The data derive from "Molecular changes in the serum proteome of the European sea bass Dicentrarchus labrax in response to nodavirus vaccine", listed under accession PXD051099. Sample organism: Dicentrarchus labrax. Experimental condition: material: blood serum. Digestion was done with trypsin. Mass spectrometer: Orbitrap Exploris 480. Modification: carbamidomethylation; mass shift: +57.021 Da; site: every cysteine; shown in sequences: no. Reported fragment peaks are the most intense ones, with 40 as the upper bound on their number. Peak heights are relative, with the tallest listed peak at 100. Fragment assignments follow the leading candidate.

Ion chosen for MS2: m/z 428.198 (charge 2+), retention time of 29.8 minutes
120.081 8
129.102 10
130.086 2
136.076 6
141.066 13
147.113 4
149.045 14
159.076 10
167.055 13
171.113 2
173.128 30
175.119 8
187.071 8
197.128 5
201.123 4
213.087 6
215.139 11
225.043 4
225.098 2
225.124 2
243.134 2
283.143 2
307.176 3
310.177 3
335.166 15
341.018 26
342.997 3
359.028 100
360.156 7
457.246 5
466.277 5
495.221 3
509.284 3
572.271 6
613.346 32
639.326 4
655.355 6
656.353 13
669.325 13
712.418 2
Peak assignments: 120.08 [F immonium]; 129.10 [y1-H2O]; 130.09 [y1-NH3]; 136.08 [Y immonium]; 147.11 [y1]; 159.08 [a2]; 187.07 [b2]; 310.18 [y2]; 335.17 [y5^2]; 457.25 [y3]; 572.27 [y4]; 669.33 [y5]
Call: ADPDFYK [99%]
Modifications: none
Chemical formula: C40H54N8O13
Calculated monoisotopic mass: 854.3810 Da
Intensity explained: 22%
Bonds covered: 5 of 6
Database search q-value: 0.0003
Source protein: ferroxidase (f5, A0A8C4P120)
Organism: Dicentrarchus labrax